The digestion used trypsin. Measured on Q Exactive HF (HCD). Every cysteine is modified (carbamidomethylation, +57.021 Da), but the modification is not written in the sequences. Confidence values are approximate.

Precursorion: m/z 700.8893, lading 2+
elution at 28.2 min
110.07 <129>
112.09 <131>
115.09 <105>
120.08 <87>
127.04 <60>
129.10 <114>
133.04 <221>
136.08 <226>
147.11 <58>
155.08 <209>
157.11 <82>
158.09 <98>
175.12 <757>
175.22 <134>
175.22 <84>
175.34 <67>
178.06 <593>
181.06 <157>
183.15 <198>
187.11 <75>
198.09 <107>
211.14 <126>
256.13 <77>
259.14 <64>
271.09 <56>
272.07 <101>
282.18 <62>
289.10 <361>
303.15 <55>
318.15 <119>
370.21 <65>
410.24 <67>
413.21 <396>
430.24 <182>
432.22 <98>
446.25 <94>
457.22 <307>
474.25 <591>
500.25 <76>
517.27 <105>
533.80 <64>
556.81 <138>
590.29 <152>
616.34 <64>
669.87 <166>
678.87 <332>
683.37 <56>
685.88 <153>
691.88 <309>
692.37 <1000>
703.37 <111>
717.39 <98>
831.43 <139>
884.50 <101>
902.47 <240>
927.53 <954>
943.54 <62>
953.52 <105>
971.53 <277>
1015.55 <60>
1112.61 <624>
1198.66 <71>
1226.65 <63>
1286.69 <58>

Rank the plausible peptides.
1. PGYRPITVSPGTR (high, 99%)

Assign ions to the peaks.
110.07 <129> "?"
112.09 <131> "Imm-R-17"
115.09 <105> "?"
120.08 <87> "?"
127.04 <60> "?"
129.10 <114> "?"
133.04 <221> "?"
136.08 <226> "Imm-Y"
147.11 <58> "?"
155.08 <209> "b2"
157.11 <82> "y1-18"
158.09 <98> "y1-17"
175.12 <757> "y1"
175.22 <134> "?"
175.22 <84> "?"
175.34 <67> "?"
178.06 <593> "?"
181.06 <157> "?"
183.15 <198> "internal-PI-28"
187.11 <75> "internal-VS"
198.09 <107> "?"
211.14 <126> "internal-PI"
256.13 <77> "internal-PGT"
259.14 <64> "y2-17"
271.09 <56> "?"
272.07 <101> "?"
282.18 <62> "?"
289.10 <361> "?"
303.15 <55> "?"
318.15 <119> "b3"
370.21 <65> "?"
410.24 <67> "?"
413.21 <396> "y4-17"
430.24 <182> "y4"
432.22 <98> "?"
446.25 <94> "a4"
457.22 <307> "b4-17"
474.25 <591> "b4"
500.25 <76> "y5-17"
517.27 <105> "y5"
533.80 <64> "y10-17^2"
556.81 <138> "?"
590.29 <152> "?"
616.34 <64> "y6"
669.87 <166> "?"
678.87 <332> "?"
683.37 <56> "?"
685.88 <153> "?"
691.88 <309> "parent-18^2"
692.37 <1000> "parent-17^2"
703.37 <111> "?"
717.39 <98> "y7"
831.43 <139> "?"
884.50 <101> "b8"
902.47 <240> "?"
927.53 <954> "y9"
943.54 <62> "a9"
953.52 <105> "b9-18"
971.53 <277> "b9"
1015.55 <60> "?"
1112.61 <624> "?"
1198.66 <71> "a12"
1226.65 <63> "b12"
1286.69 <58> "y12-17"

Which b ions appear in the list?
b2, b3, b4, b8, b9 and b12.

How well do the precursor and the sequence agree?
The error is +4.9 ppm, given a calculated m/z of 700.8859.

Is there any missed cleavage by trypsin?
No, none.